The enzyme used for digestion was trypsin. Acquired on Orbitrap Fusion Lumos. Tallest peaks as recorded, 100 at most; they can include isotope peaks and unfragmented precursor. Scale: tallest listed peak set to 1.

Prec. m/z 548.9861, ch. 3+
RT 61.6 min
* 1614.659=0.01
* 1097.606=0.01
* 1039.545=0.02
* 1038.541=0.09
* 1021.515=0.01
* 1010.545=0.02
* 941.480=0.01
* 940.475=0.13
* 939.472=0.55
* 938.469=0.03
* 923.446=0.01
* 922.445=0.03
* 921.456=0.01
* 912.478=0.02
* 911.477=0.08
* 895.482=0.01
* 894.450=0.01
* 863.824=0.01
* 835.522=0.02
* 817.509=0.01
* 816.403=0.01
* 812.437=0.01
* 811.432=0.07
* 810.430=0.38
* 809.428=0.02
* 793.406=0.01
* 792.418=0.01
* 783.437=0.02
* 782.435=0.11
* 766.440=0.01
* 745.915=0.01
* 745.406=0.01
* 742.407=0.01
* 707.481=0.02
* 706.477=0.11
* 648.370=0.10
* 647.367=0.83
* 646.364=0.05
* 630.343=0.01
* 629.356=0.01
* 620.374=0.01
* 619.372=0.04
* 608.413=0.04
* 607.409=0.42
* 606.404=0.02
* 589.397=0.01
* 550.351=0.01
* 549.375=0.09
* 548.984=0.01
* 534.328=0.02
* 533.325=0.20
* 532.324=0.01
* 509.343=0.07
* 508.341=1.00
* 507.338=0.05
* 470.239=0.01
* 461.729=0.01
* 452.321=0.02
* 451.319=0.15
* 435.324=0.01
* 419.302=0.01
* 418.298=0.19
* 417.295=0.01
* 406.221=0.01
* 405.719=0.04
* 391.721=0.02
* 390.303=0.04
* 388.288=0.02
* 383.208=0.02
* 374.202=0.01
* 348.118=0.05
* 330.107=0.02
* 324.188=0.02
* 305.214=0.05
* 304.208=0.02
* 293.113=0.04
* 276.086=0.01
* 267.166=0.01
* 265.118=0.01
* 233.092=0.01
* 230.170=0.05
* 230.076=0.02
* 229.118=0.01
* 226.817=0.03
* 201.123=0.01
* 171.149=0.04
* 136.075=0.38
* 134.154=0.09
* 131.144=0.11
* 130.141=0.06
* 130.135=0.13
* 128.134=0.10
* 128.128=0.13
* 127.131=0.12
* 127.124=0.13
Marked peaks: [(451.319, "y1"), (508.341, "y2"), (607.409, "y3"), (304.208, "y3++"), (706.477, "y4"), (835.522, "y5"), (418.298, "b1"), (533.325, "b2"), (647.367, "b3"), (810.430, "b4"), (939.472, "b5"), (1038.541, "b6"), (589.397, "y3-H2O"), (817.509, "y5-H2O"), (629.356, "b3-H2O"), (630.343, "b3-NH3"), (792.418, "b4-H2O"), (793.406, "b4-NH3"), (921.456, "b5-H2O"), (922.445, "b5-NH3"), (1021.515, "b6-NH3"), (390.303, "a1"), (619.372, "a3"), (782.435, "a4"), (911.477, "a5"), (1010.545, "a6"), (548.984, "parent+++"), (201.123, "int. EV-CO"), (229.118, "int. EV"), (230.076, "int. DN"), (265.118, "int. YE-CO"), (293.113, "int. YE"), (136.075, "imm(Y)"), (305.214, "cleaved tag"), (127.124, "tag reporter"), (127.131, "tag reporter"), (128.128, "tag reporter"), (128.134, "tag reporter"), (130.135, "tag reporter"), (130.141, "tag reporter"), (131.144, "tag reporter"), (134.154, "tag reporter"), (419.302, "b1 isotope"), (452.321, "y1 isotope"), (509.343, "y2 isotope"), (534.328, "b2 isotope"), (608.413, "y3 isotope"), (620.374, "a3 isotope"), (648.370, "b3 isotope"), (707.481, "y4 isotope"), (783.437, "a4 isotope"), (811.432, "b4 isotope"), (812.437, "b4 2nd isotope"), (912.478, "a5 isotope"), (923.446, "b5-NH3 isotope"), (940.475, "b5 isotope"), (941.480, "b5 2nd isotope"), (1039.545, "b6 isotope")]
Candidate sequences: {"[TMTpro]-IDNYEVVGK[TMTpro]": 0.99}
Mods: a TMTpro tag on the N-terminus and a TMTpro tag on K9; Molecular formula: C62[13C]14H123N13[15N]4O22; Precursor mass error: -0.9 ppm; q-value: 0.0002; Precursor neutral mass: 1643.936 Da